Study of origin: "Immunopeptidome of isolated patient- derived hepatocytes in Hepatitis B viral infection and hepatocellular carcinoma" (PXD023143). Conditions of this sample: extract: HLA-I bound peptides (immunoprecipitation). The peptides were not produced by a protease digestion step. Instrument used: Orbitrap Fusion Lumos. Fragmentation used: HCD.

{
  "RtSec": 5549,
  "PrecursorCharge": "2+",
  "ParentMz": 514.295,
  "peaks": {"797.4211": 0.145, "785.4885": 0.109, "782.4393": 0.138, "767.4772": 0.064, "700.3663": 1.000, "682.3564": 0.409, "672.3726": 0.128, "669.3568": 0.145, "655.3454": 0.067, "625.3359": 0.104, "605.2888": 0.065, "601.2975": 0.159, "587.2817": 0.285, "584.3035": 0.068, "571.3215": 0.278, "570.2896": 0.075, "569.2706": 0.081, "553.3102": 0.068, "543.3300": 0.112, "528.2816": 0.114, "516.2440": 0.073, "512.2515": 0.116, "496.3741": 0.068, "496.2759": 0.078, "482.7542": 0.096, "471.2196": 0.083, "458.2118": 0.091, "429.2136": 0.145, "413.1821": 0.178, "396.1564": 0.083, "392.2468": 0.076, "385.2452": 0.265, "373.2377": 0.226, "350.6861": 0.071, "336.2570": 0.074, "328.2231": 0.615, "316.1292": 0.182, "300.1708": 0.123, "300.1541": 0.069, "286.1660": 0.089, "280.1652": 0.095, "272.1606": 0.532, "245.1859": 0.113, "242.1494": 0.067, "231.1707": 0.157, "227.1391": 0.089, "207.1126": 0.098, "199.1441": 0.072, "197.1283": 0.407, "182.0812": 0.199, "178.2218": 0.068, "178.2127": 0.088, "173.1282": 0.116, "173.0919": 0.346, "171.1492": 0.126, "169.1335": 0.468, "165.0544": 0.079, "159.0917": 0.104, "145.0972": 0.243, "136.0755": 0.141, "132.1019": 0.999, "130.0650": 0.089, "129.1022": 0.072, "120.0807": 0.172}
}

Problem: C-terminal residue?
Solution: Leucine or isoleucine, L/I.

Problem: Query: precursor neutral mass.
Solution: Taking the proton mass 1.00728 off the m/z and then multiplying by 2 gives 1026.575 Da.

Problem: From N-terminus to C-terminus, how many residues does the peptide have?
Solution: It has 9 residues.

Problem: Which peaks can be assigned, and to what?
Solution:
y1	132.1019
y2	231.1707
y3	328.2231
b2	173.0919
b3	272.1606
b4	385.2452
b5	571.3215
b6	700.3663
b7	797.4211
y5-H2O	625.3359
b5-H2O	553.3102
b6-H2O	682.3564
a2	145.0972
a5	543.3300
a6	672.3726
internal PV-CO	169.1335
internal PV	197.1283
internal IW	300.1708
internal WE	316.1292
internal WEP	413.1821
internal IWE	429.2136
internal WEPV	512.2515
internal VIWE	528.2816
W immonium	159.0917

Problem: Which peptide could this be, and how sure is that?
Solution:
1. TAVIWEPVL 0.99

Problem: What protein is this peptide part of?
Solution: Coronin-7 (CORO7, P57737), residues 831 to 839.

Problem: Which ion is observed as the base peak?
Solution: The identity of the m/z 700.3663 peak is b6: the first 6 residues (TAVIWE), charge 1+.

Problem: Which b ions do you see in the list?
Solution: b2, b3, b4, b5, b6 and b7.